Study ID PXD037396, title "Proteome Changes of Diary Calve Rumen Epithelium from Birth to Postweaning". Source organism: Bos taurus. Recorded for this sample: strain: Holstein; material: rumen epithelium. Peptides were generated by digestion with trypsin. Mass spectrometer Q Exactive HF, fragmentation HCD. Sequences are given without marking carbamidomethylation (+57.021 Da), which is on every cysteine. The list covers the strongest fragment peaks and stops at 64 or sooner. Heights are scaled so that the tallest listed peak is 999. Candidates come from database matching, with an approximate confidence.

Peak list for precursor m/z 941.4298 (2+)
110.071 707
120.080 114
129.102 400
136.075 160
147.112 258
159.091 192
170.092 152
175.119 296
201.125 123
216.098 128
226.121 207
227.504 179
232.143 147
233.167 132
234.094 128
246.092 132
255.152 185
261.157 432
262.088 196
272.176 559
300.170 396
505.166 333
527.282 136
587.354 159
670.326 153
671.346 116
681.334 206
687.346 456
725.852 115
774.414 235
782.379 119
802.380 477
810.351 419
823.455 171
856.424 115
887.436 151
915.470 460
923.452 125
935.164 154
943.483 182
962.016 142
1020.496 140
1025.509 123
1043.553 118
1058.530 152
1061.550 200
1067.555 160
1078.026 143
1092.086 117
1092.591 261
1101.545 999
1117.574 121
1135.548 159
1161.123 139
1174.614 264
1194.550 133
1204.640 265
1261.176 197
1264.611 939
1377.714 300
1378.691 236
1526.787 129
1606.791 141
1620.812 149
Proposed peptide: CTNELYWLDQQAQGR
How sure: very strong, 99%
PTMs: only the fixed ones; Molecular formula: C80H120N24O27S; Calculated mass: 1880.8475 Da; Error: -1.3 ppm; Explained intensity: 34%; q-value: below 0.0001; Protein match: Periplakin (PPL, F1N2K8); Taxon: Bos taurus; Order not shown by the fragments: C1-T2, N3-E4, Q10-Q13
Interpreted peaks:
ion	m/z
imm. Y	136.08
imm. W	159.09
y1	175.12
y2	232.14
a2	234.09
b2	262.09
b4	505.17
y6-NH3	670.33
y6	687.35
y7	802.38
y8	915.47
y9	1101.55
y10	1264.61
y11	1377.71